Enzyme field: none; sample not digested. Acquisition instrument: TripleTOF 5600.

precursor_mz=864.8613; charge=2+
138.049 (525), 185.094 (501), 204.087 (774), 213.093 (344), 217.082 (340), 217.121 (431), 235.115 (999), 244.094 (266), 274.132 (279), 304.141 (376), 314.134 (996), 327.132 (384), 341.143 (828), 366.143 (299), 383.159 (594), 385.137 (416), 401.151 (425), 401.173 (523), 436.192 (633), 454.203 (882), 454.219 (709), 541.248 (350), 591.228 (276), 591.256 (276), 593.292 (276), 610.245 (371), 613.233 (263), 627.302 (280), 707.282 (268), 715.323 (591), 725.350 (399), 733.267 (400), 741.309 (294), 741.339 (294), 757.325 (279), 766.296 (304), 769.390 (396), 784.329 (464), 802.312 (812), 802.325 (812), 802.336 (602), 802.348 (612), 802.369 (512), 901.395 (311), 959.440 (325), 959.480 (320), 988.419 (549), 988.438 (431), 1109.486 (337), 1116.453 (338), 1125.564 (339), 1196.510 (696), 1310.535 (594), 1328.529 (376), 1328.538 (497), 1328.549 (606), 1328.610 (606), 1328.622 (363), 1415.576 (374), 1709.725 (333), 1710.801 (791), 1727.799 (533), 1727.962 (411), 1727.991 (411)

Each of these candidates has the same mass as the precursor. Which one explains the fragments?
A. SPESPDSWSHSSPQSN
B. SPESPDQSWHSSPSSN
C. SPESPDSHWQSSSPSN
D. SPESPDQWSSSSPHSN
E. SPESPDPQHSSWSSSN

D; SPESPDQWSSSSPHSN. Number of matched b and y ions: 7 for A, 11 for B, 7 for C, 13 for D and 7 for E.

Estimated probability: 0.99
Annotation:
454.203  y4
541.248  y5 +S
715.323  y7 +SS
802.336  y8 +S
988.419  y9 +W
1116.453  y10 +Q
1328.549  y12 +PD
1415.576  y13 +S
185.094  b2 +SP
314.134  b3 +E
401.173  b4 +S
613.233  b6 +PD
741.309  b7 +Q
436.192  y4-H2O
610.245  y6-H2O
784.329  y8-H2O
1310.535  y12-H2O
383.159  b4-H2O
341.143  internal-PDQ